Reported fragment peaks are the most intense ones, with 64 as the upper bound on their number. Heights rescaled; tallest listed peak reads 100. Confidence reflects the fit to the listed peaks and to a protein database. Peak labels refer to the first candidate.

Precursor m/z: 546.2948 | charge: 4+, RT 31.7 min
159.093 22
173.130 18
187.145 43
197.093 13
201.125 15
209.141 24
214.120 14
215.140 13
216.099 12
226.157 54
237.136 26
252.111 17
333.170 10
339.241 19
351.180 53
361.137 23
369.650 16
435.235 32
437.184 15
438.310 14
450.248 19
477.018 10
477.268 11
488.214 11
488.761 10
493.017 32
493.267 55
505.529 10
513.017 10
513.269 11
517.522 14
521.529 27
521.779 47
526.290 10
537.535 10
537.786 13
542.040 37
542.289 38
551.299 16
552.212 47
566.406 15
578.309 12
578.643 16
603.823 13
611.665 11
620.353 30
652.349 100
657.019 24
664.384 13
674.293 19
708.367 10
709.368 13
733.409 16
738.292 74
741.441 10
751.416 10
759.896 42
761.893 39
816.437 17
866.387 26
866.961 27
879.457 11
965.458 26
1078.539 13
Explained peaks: 652.35 (y10++), 738.29 (y5), 493.27 (y16++++ 13C), 226.16 (internal PK), 351.18 (b3), 521.78 (y17++++ 13C), 552.21 (y4), 187.15 (internal TL-CO), 759.90 (y12++), 542.29 (prec-NH3++++ 13C), 542.04 (prec-NH3++++), 435.24 (y10+++), 493.02 (y16++++), 620.35 (y10-CH4SO++), 521.53 (y17++++), 866.96 (y14++), 965.46 (y7), 237.14 (internal HV), 866.39 (y6), 209.14 (internal HV-CO), 657.02 (y16+++), 361.14 (y5-NH3++), 159.09 (immonium W), 339.24 (internal PKI), 450.25 (b4), 674.29 (y5-CH4SO), 173.13 (internal VT-CO), 252.11 (internal NH), 816.44 (y13++), 578.64 (y14+++ 13C), 551.30 (b5), 733.41 (b7-H2O), 369.65 (y5++), 201.13 (internal VT), 566.41 (internal PKIVK), 437.18 (y3), 214.12 (b2), 438.31 (internal PKIV), 603.82 (y9++), 197.09 (b2-NH3), 664.38 (b6), 1078.54 (y8), 215.14 (internal TL), 578.31 (y14+++), 216.10 (internal SQ), 488.21 (y4-CH4SO), 751.42 (b7), 333.17 (b3-H2O)
Leading candidate: VNHVTLSQPKIVKWDRDM(+15.99)
Match confidence: very strong
Calculated mass: 2181.1365 Da
Intensity explained: 86%
Bonds covered: 15 of 17
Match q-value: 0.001
Organism: Homo sapiens
Stretches of unproven order: R16-M18

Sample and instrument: Source organism: Homo sapiens. Experimental condition: strain: Karpas-1106P; material: cells (cell line); health: primary mediastinal large B-cell lymphoma; extract: HLA class-I bound peptides (W6/32 immunopurification). Prep note: protease digestion skipped. The instrument in this experiment was Q Exactive; ions were fragmented by HCD.